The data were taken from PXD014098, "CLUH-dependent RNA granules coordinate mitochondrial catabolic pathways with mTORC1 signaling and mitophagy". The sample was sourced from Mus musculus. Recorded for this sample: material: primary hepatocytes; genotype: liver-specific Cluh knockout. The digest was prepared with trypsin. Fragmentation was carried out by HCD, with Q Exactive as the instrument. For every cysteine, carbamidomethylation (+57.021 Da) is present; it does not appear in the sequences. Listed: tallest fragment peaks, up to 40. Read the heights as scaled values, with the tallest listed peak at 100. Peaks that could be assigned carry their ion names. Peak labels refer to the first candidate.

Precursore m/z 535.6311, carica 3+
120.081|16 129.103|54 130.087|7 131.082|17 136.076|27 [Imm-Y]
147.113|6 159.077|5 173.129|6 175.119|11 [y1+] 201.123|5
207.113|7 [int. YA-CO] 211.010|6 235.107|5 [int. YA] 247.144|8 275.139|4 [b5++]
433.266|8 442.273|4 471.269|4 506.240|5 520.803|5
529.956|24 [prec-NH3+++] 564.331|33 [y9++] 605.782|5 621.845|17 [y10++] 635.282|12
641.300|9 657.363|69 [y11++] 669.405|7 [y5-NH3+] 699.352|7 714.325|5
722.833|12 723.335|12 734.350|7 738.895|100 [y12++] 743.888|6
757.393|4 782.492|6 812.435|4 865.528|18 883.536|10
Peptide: KYADALQEIIRER
ID confidence: 0.99
Not ruled out: none in contention
Chemical formula: C70H117N21O22 | Error: +2.0 ppm | Bond coverage: 6 of 12 | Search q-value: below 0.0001 | Protein's organism: Mus musculus | Measured neutral mass: 1603.871 Da | Residues the ladder does not order: L6-E12